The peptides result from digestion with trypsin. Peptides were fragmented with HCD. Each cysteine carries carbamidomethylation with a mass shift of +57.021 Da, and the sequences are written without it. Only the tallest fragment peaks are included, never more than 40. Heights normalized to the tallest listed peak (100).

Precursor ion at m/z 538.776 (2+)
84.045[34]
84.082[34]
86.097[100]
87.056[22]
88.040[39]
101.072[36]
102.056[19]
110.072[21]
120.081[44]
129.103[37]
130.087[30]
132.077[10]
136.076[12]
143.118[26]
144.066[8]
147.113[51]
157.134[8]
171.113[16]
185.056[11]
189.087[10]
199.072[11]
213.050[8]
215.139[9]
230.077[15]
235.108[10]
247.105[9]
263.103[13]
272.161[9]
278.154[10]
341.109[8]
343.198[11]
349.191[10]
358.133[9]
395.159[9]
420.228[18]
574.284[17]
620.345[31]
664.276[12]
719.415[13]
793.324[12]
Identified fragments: 147.113 -> y1 +K, 278.154 -> y2 +M, 349.191 -> y3 +A, 420.228 -> y4 +A, 620.345 -> y6 +TV, 719.415 -> y7 +V, 230.077 -> b2 +DN, 358.133 -> b3 +Q, 129.103 -> y1-H2O, 130.087 -> y1-NH3, 213.050 -> b2-NH3, 341.109 -> b3-NH3, 88.040 -> a1, 272.161 -> internal-TVA, 343.198 -> internal-TVAA, 84.045 -> imm Q-NH3, 84.082 -> imm K-NH3, 87.056 -> imm N, 101.072 -> imm Q
Leading candidate: DNQVTVAAMK
Estimated confidence: 0.99
Alternatives: none in contention
PTMs: none; Elemental formula: C44H77N13O16S; Bond coverage: 7 of 9